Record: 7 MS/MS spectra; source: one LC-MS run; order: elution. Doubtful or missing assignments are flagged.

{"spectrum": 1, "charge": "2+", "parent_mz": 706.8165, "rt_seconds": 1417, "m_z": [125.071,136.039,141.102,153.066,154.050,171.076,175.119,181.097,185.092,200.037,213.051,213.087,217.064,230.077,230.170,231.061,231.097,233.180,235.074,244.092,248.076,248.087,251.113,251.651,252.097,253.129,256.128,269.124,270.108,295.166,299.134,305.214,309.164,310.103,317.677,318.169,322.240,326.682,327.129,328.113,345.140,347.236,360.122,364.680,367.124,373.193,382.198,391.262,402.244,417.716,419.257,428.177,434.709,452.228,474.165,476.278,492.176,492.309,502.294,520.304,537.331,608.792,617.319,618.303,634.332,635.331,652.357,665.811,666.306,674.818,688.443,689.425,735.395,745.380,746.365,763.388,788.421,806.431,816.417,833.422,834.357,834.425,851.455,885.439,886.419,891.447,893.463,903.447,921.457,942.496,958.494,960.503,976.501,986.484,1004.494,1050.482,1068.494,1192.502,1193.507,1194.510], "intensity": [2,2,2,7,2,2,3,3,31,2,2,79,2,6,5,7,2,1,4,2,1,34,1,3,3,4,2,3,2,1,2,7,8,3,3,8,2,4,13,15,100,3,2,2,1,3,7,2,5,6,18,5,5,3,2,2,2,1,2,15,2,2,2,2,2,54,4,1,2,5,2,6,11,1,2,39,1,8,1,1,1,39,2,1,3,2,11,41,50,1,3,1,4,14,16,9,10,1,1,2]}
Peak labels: 248.087 y2; 345.140 y3; 492.176 y4; 419.257 b1; 520.304 b2; 635.331 b3; 763.388 b4; 834.425 b5; 921.457 b6; 1068.494 b7; 230.077 y2-H2O; 231.061 y2-NH3; 327.129 y3-H2O; 328.113 y3-NH3; 428.177 y4-CH4SO; 474.165 y4-H2O; 502.294 b2-H2O; 617.319 b3-H2O; 618.303 b3-NH3; 745.380 b4-H2O; 746.365 b4-NH3; 816.417 b5-H2O; 903.447 b6-H2O; 1004.494 b7-CH4SO; 1050.482 b7-H2O; 391.262 a1; 492.309 a2; 735.395 a4; 806.431 a5; 893.463 a6; 674.818 p-CH4SO++; 185.092 int. PD-CO; 213.087 int. PD; 217.064 int. SM[+15.9949]-H2O; 235.074 int. SM[+15.9949]; 244.092 int. DQ; 360.122 int. M[+15.9949]PD; 305.214 tag ion
Match: [+304.2071]-NTDQASM[+15.9949]PDN
Match confidence: 0.99
Could also be: none close
Precursor mass error: -1.8 ppm
Cleavage: one end was not made by the enzyme

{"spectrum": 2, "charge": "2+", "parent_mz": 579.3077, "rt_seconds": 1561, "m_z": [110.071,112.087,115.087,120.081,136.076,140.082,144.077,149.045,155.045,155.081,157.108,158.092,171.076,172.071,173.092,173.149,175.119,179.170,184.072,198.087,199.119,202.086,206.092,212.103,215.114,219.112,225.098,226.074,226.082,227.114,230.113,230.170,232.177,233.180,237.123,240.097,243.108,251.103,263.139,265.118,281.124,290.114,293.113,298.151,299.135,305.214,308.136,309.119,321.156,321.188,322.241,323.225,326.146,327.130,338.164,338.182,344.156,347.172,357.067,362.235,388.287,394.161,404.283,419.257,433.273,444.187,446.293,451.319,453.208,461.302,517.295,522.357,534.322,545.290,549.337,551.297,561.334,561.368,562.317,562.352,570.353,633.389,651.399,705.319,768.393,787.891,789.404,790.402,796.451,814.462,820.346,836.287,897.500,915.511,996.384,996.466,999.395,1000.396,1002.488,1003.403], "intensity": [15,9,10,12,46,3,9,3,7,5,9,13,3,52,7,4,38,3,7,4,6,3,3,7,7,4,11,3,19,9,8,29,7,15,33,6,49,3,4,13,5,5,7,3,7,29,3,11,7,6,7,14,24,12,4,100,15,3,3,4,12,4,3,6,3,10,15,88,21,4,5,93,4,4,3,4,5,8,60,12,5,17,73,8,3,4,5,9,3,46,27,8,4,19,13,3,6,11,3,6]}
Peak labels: 451.319 y1; 522.357 y2; 651.399 y3; 814.462 y4; 915.511 y5; 172.071 b2; 243.108 b3; 344.156 b4; 633.389 y3-H2O; 796.451 y4-H2O; 897.500 y5-H2O; 155.045 b2-NH3; 225.098 b3-H2O; 226.082 b3-NH3; 326.146 b4-H2O; 327.130 b4-NH3; 144.077 a2; 215.114 a3; 155.081 int. AT-H2O; 173.092 int. AT; 212.103 int. GAT-H2O; 230.113 int. GAT; 237.123 int. TY-CO; 265.118 int. TY; 293.113 int. YE; 394.161 int. TYE; 136.076 immonium Y; 305.214 tag ion
Match: NGATYEAK[+304.2071]
Match confidence: 0.99
Could also be: none close
Precursor mass error: -3.5 ppm
Species: Homo sapiens

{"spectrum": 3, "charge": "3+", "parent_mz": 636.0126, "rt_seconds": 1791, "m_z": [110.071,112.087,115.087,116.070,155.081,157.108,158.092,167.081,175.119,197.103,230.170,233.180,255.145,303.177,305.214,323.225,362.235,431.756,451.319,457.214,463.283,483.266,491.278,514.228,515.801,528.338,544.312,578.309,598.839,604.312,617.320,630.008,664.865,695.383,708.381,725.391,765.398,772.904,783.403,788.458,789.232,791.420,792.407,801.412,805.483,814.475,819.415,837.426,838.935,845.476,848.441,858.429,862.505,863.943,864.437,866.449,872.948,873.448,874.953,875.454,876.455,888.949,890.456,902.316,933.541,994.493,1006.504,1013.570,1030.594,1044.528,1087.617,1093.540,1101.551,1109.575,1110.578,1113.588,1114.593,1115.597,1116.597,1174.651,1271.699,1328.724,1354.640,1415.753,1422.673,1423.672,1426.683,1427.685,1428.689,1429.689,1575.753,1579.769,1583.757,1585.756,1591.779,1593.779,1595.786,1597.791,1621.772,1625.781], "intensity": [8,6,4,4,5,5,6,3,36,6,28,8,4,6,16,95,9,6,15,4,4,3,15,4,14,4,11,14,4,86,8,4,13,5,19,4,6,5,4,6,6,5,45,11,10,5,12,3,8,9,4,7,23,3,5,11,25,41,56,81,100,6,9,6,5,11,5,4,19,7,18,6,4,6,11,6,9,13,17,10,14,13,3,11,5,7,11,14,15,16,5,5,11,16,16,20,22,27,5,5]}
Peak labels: no assignments
Match: unknown

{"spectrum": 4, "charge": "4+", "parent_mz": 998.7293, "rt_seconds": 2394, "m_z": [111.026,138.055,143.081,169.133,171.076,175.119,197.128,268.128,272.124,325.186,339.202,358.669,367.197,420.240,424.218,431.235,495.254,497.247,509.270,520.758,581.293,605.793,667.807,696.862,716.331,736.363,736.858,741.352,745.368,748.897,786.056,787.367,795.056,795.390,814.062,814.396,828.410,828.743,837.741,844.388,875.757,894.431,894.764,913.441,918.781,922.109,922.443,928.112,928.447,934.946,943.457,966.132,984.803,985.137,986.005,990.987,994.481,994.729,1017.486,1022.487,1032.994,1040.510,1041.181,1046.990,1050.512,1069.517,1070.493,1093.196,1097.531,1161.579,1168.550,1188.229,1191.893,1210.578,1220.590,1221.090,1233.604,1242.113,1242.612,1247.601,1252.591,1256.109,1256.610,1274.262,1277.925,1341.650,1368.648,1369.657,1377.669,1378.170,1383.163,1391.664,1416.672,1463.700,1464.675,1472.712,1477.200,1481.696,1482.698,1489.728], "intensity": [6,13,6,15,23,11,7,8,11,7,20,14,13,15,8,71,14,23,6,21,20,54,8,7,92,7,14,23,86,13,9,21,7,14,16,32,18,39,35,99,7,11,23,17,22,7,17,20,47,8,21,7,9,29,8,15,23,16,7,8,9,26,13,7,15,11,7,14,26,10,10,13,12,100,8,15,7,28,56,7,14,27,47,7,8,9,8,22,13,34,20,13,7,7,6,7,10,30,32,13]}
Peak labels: 175.119 y1; 431.235 y4; 716.331 y7; 358.669 y7++; 787.367 y8; 844.388 y9; 943.457 y10; 1040.510 y11; 520.758 y11++; 1097.531 y12; 1210.578 y13; 605.793 y13++; 1368.648 y15; 1481.696 y16; 741.352 y16++; 420.240 b1; 1161.579 b9; 581.293 b9++; 1489.728 b12; 745.368 b12++; 497.247 b12+++; 795.056 b22+++; 1220.590 b23++; 814.062 b23+++; 1256.109 b24++; 837.741 b24+++; 894.431 b26+++; 1391.664 b27++; 928.112 b27+++; 984.803 b29+++; 1464.675 y16-NH3; 1472.712 b12-NH3; 736.363 b12-H2O++; 736.858 b12-NH3++; 990.987 b18-NH3++; 1247.601 b24-NH3++; 1383.163 b27-NH3++; 994.481 p-NH3++++; 143.081 int. P[+15.9949]G-CO; 169.133 int. PV-CO; 171.076 int. P[+15.9949]G; 197.128 int. PV; 268.128 int. P[+15.9949]GP; 272.124 int. P[+15.9949]GT; 325.186 int. PVGA; 339.202 int. PAGL; 367.197 int. P[+15.9949]GPV; 424.218 int. P[+15.9949]GPVG; 495.254 int. P[+15.9949]GPVGA; 509.270 int. P[+15.9949]GPAGL; 795.390 b22+++ isotope; 814.396 b23+++ isotope; 894.764 b26+++ isotope; 928.447 b27+++ isotope; 985.137 b29+++ isotope; 994.729 p-NH3++++ isotope; 1221.090 b23++ isotope; 1256.610 b24++ isotope; 1482.698 y16 isotope
Match: [+304.2071]-DGAVGERGDRGDP[+15.9949]GPAGLP[+15.9949]GSQGAP[+15.9949]GTP[+15.9949]GPVGAP[+15.9949]GDAGQR
Match confidence: 0.20
Could also be: [+304.2071]-DGAVGERGDRGDP[+15.9949]GP[+15.9949]AGLPGSQGAP[+15.9949]GTP[+15.9949]GPVGAP[+15.9949]GDAGQR (0.15)

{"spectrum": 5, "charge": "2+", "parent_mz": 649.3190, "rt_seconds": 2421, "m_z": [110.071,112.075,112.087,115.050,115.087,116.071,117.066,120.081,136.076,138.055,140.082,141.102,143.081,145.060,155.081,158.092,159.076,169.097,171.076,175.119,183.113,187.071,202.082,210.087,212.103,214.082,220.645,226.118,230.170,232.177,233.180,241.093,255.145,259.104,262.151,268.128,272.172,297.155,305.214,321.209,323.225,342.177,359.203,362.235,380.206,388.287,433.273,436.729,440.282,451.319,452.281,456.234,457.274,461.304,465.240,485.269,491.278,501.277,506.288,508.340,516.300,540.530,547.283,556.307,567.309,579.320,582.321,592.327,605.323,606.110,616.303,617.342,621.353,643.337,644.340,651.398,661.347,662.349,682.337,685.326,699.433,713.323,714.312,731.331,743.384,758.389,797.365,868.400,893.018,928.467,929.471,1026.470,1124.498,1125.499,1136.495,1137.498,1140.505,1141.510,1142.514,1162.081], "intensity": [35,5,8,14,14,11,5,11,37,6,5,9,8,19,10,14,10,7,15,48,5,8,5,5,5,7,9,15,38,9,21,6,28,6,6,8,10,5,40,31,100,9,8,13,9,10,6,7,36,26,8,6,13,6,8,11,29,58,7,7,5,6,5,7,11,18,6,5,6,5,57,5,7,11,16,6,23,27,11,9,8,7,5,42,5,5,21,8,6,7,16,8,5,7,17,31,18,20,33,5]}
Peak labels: 175.119 y1; 272.172 y2; 359.203 y3; 501.277 y5; 616.303 y6; 731.331 y7; 452.281 b1; 567.309 b2; 682.337 b3; 797.365 b4; 868.400 b5; 1026.470 b7; 158.092 y1-NH3; 255.145 y2-NH3; 342.177 y3-NH3; 713.323 y7-H2O; 112.087 immonium R-NH3; 120.081 immonium F; 305.214 tag ion
Match: [+304.2071]-FDN[+0.9840]DAASPR
Match confidence: 0.99
Could also be: none close
Precursor mass error: -2.8 ppm
Species: Homo sapiens

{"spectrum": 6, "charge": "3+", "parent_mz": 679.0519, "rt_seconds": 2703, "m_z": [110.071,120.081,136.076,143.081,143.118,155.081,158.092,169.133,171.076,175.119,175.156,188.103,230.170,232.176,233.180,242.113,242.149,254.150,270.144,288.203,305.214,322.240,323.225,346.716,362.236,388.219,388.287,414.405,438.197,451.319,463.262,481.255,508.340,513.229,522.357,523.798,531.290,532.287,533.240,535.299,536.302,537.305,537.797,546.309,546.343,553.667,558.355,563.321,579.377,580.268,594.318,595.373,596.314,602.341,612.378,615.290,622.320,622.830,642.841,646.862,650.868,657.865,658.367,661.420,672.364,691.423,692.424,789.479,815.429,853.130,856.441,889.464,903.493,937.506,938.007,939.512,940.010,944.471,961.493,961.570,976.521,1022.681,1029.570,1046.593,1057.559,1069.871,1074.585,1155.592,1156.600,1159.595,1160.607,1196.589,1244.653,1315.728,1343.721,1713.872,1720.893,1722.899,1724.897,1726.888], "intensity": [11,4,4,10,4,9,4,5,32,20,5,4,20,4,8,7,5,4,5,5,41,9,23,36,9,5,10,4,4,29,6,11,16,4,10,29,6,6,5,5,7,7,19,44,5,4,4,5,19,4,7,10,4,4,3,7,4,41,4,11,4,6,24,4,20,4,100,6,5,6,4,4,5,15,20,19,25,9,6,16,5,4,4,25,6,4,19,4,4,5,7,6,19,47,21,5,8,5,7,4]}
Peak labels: 451.319 y1; 522.357 y2; 579.377 y3; 692.424 y4; 346.716 y4++; 961.570 y7; 362.236 b1; 961.493 b7; 481.255 b7++; 1074.585 b8; 537.797 b8++; 594.318 b9++; 1244.653 b10; 622.830 b10++; 1343.721 b11; 672.364 b11++; 657.865 y11-NH3++; 815.429 b5-H2O; 944.471 b7-NH3; 1057.559 b8-NH3; 1046.593 a8; 1315.728 a11; 242.113 int. P[+15.9949]GA; 242.149 int. AGI; 270.144 int. P[+15.9949]GV; 305.214 tag ion
Match: [+304.2071]-GERGEAGIP[+15.9949]GVP[+15.9949]GAK[+304.2071]
Match confidence: 0.75
Could also be: none close

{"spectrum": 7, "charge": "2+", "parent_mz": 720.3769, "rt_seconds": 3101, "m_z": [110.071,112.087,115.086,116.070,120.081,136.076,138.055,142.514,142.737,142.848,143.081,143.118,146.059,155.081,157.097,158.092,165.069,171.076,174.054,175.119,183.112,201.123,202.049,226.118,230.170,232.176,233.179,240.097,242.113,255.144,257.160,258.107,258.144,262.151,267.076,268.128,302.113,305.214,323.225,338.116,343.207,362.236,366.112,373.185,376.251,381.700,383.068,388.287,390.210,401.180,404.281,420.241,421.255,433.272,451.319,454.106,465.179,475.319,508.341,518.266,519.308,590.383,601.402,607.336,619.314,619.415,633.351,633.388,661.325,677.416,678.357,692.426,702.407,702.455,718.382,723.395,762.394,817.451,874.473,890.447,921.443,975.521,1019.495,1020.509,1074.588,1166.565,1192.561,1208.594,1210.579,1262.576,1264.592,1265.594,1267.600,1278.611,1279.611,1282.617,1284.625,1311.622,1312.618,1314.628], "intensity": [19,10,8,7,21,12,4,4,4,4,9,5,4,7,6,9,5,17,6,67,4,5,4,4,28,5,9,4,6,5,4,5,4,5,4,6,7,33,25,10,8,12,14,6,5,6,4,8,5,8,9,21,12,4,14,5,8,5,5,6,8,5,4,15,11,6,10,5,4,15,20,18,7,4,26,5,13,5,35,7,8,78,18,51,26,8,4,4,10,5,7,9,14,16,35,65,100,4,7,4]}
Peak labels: 175.119 y1; 421.255 y3; 678.357 y5; 921.443 y7; 1020.509 y8; 420.241 b1; 519.308 b2; 633.351 b3; 762.394 b4; 890.447 b5; 1019.495 b6; 1166.565 b7; 158.092 y1-NH3; 257.160 y2-NH3; 661.325 y5-NH3; 112.087 immonium R-NH3; 120.081 immonium F; 305.214 tag ion
Match: [+304.2071]-DVNQ[+0.9840]QEFVR
Match confidence: 0.98
Could also be: none close
Precursor mass error: +1.1 ppm
Species: Homo sapiens

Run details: Material from Homo sapiens was analysed. Protein digestion was performed with trypsin. Note that the data were acquired on Orbitrap Exploris 480 with HCD fragmentation.